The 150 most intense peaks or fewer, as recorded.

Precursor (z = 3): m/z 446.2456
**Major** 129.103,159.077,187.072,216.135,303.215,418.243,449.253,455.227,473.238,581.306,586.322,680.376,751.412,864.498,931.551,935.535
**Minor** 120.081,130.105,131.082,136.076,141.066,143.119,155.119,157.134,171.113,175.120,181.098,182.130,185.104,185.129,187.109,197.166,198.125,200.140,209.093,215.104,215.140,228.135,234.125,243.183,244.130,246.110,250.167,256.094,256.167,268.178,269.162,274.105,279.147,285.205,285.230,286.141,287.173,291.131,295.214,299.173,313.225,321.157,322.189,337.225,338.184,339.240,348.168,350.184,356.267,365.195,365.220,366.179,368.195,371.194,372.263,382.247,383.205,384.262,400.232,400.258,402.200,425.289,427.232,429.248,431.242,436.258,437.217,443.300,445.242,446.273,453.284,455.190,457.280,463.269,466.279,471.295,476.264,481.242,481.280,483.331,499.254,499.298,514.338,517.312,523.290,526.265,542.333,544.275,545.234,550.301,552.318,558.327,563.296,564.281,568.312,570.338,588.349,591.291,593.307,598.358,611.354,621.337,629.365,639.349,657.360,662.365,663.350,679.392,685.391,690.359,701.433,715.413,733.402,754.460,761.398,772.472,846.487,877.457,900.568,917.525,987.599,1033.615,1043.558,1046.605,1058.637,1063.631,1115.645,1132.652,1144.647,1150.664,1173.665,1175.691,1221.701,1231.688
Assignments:
- 338.18: y2
- 466.28: y3
- 581.31: y4
- 680.38: y5
- 751.41: y6
- 864.50: y7
- 935.54: y8
- 1063.63: y9
- 1150.66: y10
- 1221.70: y11
- 611.35: y11^2+
- 187.07: b2
- 274.11: b3
- 402.20: b4
- 473.24: b5
- 586.32: b6
- 657.36: b7
- 321.16: y2-NH3
- 449.25: y3-NH3
- 563.30: y4-H2O
- 564.28: y4-NH3
- 662.37: y5-H2O
- 663.35: y5-NH3
- 733.40: y6-H2O
- 846.49: y7-H2O
- 917.53: y8-H2O
- 1046.61: y9-NH3
- 1132.65: y10-H2O
- 256.09: b3-H2O
- 455.23: b5-H2O
- 568.31: b6-H2O
- 639.35: b7-H2O
- 159.08: a2
- 246.11: a3
- 445.24: a5
- 558.33: a6
- 629.37: a7
- 143.12: internal AV-CO
- 157.13: internal AI-CO
- 171.11: internal AV
- 185.13: internal AI
- 187.11: internal VD-CO
- 198.13: internal SK-H2O
- 200.14: internal KA
- 215.10: internal VD
- 216.14: internal SK
- 244.13: internal DK
- 256.17: internal AIA
- 269.16: internal ASK-H2O
- 285.21: internal KR
- 286.14: internal AVD
- 287.17: internal ASK
- 313.23: internal KAI
- 384.26: internal KAIA
- 400.23: internal DKR
- 400.26: internal SKAI
- 499.30: internal VDKR
- 136.08: imm. Y
Proposed sequence: DASKAIAVDKRY (very high)
Modified residues: none; Mass error: +0.2 ppm; Share of listed intensity explained: 58%; Backbone bonds with an ion: 10 of 11

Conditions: The sample was sourced from Caenorhabditis elegans. Sample conditions: strain: syp-4::ha(ie29); gfp::cosa-1(meIs8); genotype: HA-tagged SYP-4, GFP-tagged COSA-1; material: meiotic nuclei from germline; time: young adult (48 hours after L1); medium: peptone-enriched nematode growth medium with E. coli OP50; treatment: bait: anti-HA antibody (SYP-4::HA); extract: anti-HA immunoprecipitation, in-gel digestion. Peptides were generated by digestion with chymotrypsin.